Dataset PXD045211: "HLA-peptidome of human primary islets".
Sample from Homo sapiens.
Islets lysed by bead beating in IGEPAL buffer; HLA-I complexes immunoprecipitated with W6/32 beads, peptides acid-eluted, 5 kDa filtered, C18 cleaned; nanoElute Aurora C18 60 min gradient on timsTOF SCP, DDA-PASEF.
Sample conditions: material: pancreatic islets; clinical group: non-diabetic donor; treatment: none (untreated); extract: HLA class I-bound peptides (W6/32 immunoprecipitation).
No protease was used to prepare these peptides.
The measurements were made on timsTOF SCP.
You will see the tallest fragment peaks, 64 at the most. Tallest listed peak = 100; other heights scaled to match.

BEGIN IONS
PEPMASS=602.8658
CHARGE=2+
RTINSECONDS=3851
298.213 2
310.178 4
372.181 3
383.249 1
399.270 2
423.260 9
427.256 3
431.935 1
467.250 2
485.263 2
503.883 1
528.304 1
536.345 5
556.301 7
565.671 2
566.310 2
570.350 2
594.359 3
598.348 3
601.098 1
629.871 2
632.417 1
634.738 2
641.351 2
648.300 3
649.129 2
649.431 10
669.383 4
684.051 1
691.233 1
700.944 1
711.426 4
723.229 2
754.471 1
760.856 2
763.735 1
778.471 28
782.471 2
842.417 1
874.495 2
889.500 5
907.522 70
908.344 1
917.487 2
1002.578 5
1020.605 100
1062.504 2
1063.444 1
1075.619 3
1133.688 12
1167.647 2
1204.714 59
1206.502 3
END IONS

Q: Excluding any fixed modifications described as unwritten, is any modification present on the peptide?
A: None.

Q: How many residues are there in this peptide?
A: The peptide has 10 residues.

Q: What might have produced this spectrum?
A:
1. ALIEELLLYK: very high

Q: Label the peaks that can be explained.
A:
  1020.605 y8+
  907.522 y7+
  1204.714 parent+
  778.471 y6+
  1133.688 y9+
  649.431 y5+
  423.260 y3+
  556.301 b5+
  536.345 y4+
  1002.578 y8-H2O+
  889.500 y7-H2O+
  310.178 y2+
  669.383 b6+
  372.181 internal IEE
  594.359 parent-NH3++
  427.256 b4+
  485.263 internal LIEE
  782.471 b7+
  298.213 b3+
  528.304 a5+
  754.471 a7+

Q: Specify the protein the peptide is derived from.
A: Regulation of nuclear pre-mRNA domain-containing protein 2 (RPRD2, Q5VT52), residues 192 to 201.

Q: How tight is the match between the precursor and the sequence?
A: Against the calculated m/z of 602.8630, the error is +4.6 ppm.

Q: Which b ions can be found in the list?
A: b3, b4, b5, b6 and b7.